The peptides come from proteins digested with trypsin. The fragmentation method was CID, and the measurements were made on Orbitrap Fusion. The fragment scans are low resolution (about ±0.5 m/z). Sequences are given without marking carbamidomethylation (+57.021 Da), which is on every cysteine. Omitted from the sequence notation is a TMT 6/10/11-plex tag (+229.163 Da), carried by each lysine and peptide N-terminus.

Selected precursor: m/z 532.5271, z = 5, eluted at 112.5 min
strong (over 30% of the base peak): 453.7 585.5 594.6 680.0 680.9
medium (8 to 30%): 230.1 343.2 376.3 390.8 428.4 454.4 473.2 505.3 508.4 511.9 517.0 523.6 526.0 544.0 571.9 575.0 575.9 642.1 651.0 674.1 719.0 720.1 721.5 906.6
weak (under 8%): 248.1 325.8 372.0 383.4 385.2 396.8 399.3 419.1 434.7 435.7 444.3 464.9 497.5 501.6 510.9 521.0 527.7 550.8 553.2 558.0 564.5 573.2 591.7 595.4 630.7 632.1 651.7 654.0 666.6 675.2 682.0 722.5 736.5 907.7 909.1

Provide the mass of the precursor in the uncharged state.
2657.599 Da, from (m/z − 1.00728) × 5.

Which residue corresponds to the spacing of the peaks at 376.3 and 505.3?
The observed gap, 129.0, agrees with the residue mass of glutamate (E), 129.0.

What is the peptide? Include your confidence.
{"KLPAFATIPIHQLQHEK": 0.99}

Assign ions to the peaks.
376.3 [y(1)] | 453.7 [y(9)+++] | 505.3 [y(2)] | 508.4 [b(5)++] | 544.0 [b(6)++] | 575.0 [y(7)++] | 594.6 [b(7)++] | 642.1 [y(3) or b(8)-H2O++] | 651.0 [b(8)++] | 680.0 [y(9)++] | 719.0 [b(15)+++] | 736.5 [y(10)++]

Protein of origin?
E3 ubiquitin-protein ligase ZNF598 (ZNF598, Q86UK7), residues 80 to 96.

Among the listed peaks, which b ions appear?
b5, b6, b7, b8 and b15.

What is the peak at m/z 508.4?
The m/z 508.4 peak is b(5)++, meaning the first 5 residues (KLPAF), charge 2+.

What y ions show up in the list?
y1, y2, y7, y9 and y10.